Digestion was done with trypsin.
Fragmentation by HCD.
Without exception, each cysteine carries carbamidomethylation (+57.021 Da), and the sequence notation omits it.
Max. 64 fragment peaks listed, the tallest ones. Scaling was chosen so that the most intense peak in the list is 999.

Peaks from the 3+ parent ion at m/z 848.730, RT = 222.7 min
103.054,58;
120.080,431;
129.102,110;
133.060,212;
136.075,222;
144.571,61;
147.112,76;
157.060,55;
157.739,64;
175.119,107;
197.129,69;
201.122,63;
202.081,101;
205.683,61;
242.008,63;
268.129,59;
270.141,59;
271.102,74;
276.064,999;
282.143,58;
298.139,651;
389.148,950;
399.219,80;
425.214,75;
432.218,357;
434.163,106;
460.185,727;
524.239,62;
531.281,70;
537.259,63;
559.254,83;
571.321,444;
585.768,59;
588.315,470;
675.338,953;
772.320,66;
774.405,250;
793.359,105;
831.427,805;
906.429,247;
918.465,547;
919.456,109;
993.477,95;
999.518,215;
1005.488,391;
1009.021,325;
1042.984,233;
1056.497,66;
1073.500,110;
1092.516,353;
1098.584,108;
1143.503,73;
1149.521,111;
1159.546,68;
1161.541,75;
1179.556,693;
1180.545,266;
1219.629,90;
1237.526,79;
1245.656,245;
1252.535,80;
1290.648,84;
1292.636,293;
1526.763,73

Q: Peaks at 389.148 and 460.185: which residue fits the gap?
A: The peaks are 71.037 apart, matching alanine (A) with residue mass 71.037.

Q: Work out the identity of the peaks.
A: y1 175.119 | y4 432.218 | y5 531.281 | y6 588.315 | y7 675.338 | y8 774.405 | y9 831.427 | y10 918.465 | y11 1005.488 | y12 1092.516 | y13 1179.556 | y14 1292.636 | y16 1526.763 | y21²⁺ 1042.984 | b2 276.064 | b3 389.148 | b4 460.185 | b11 1252.535 | y13-H2O 1161.541 | int. IS 201.122 | int. PSTL 399.219 | int. PSTLC 559.254 | imm(F) 120.080

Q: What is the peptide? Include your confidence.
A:
* DCLAPSTLCSFISSSSGVSGVGAER - 99%

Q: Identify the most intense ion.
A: m/z 276.064: b2, the first 2 residues (DC), charge 1+.